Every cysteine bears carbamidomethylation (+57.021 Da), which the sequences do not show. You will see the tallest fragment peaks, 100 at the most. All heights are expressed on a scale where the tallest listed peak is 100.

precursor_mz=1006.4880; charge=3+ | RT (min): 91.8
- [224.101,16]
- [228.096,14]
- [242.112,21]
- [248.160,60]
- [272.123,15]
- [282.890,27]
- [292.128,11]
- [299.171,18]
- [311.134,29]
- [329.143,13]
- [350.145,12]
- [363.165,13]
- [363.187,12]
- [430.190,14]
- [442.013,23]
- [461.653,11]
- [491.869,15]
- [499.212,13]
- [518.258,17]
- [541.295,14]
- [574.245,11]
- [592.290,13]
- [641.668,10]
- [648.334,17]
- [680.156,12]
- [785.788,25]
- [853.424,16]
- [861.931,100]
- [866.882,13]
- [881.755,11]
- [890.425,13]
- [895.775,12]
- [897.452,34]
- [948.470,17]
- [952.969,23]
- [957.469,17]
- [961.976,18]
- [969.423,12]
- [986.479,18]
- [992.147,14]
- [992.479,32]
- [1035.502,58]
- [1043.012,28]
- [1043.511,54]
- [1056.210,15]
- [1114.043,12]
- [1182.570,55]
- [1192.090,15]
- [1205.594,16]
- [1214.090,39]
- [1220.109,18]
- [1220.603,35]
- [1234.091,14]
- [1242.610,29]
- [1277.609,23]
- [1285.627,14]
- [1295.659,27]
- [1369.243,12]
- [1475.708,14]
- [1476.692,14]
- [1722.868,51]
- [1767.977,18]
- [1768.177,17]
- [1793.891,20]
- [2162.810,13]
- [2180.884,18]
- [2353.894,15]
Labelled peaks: 248.160 y(2) +TK, 363.187 y(3) +D, 948.470 y(8), 1035.502 y(9) +S, 518.258 y(9)^2, 1182.570 y(10) +F, 1295.659 y(11) +L, 648.334 y(11)^2, 1722.868 y(16), 861.931 y(16)^2, 1793.891 y(17) +A, 897.452 y(17)^2, 1043.012 y(19)^2 +YQ, 1285.627 y(24)^2, 853.424 y(16)-NH3^2, 952.969 y(18)-NH3^2, 272.123 b(3)-H2O, 329.143 b(4)-H2O, 430.190 b(5)-H2O, 574.245 b(7)-H2O, 224.101 internal SGP-H2O, 242.112 internal SGP, 292.128 internal YQ, 363.165 internal YQA, 541.295 internal PGSSVL, 1043.511 y(19)^2 13C
Peptide call: TSTGTSGPSR(+0.98)YQAPGSSVLFSSNLRDDTK (prob. 0.90)
PTMs: citrullination on R10; Elemental formula: C126H201N37O49; Calculated monoisotopic mass: 3016.4374 Da; Mass error: +1.6 ppm; Explained intensity: 50%; Bonds covered: 10 of 28; Precursor neutral mass: 3016.442 Da

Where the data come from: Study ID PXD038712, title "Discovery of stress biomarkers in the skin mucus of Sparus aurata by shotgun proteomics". Biological source: Sparus aurata. Sample details: material: skin mucus; treatment: hypoxia. Enzyme used for proteolysis: trypsin. Acquisition instrument: Q Exactive.